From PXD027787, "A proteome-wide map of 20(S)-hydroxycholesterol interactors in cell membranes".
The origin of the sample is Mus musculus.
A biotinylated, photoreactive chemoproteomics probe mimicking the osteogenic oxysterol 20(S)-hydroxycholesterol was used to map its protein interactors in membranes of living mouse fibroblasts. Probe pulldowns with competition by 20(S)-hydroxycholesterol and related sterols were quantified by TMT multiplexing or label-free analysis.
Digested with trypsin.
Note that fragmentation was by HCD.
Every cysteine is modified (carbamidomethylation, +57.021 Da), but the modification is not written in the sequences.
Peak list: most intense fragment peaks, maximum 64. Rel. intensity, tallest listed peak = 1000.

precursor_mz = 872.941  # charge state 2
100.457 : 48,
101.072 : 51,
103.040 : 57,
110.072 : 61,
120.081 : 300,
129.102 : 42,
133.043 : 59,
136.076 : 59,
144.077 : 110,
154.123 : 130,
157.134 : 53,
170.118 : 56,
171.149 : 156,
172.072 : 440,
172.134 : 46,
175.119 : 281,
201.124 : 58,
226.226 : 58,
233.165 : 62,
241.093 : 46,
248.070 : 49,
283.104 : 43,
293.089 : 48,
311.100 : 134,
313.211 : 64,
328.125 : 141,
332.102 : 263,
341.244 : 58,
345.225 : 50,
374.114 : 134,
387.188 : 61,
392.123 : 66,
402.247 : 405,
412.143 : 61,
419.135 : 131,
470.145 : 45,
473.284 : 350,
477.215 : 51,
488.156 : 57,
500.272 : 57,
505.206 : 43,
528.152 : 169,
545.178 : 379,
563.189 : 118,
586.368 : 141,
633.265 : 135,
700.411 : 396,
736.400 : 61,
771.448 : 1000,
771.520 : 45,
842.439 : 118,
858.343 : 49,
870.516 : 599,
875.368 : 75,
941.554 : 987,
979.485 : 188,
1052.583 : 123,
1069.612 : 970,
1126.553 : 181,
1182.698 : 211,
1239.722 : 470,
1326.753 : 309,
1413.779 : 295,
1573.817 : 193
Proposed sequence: [Carbamyl]-QCSSGLQAVANIAGGIR (highly likely)
Modified residues: carbamylation on the N-terminus; Elemental formula: C70H121N25O25S; Calculated monoisotopic mass: 1743.8686 Da; Matched intensity: 74%; Bond coverage: 15 of 16; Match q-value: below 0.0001; Neutral mass: 1743.867 Da; Order not fixed by the main ion series: G15-I16
Fragment assignments: {"101.07": "Q immonium", "133.04": "C(cam) immonium", "144.08": "a1", "172.07": "b1", "175.12": "y1", "248.07": "CS internal", "332.10": "b2", "345.23": "y3", "392.12": "CSSG internal", "402.25": "y4", "419.14": "b3", "473.28": "y5", "488.16": "b4-H2O", "545.18": "b5-H2O", "563.19": "b5", "586.37": "y6", "700.41": "y7", "771.45": "y8", "858.34": "b8-NH3", "870.52": "y9", "875.37": "b8", "941.55": "y10", "1052.58": "y11-NH3", "1069.61": "y11", "1182.70": "y12", "1239.72": "y13", "1326.75": "y14", "1413.78": "y15", "1573.82": "y16"}